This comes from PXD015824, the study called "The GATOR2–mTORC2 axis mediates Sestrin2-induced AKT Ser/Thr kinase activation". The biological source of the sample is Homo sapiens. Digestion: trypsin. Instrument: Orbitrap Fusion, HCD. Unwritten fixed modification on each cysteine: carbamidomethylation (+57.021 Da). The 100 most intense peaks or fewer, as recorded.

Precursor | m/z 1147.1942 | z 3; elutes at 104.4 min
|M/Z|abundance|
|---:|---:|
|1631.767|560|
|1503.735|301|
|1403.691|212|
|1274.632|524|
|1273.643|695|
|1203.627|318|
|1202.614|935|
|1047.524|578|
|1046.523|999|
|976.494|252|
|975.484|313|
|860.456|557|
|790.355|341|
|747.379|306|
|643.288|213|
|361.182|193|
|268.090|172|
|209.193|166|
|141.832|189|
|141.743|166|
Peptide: FKDPCAAPNEGFCSAGVQTEAGVADLTWVGER (highly likely)
Modified residues: only the fixed ones
Precursor error: -0.0 ppm
Explained intensity: 72%
Backbone bonds with an ion: 9 of 31
Source protein: Methylosome protein WDR77 (WDR77, Q9BQA1)
Location: 61-92
Observed mass: 3438.561 Da
Termini: one end was not made by the enzyme
Stretches of unproven order: F1-A7, P8-Q18, T19-E20, G22-V23, T27-V29, G30-R32
Peaks accounted for: 1046.523 -> y9 | 1202.614 -> y11 | 1273.643 -> y12 | 1047.524 -> y9+i | 860.456 -> y7 | 790.355 -> b7 | 1203.627 -> y11+i | 975.484 -> y8 | 747.379 -> y6 | 1503.735 -> y14 | 976.494 -> y8+i | 361.182 -> y3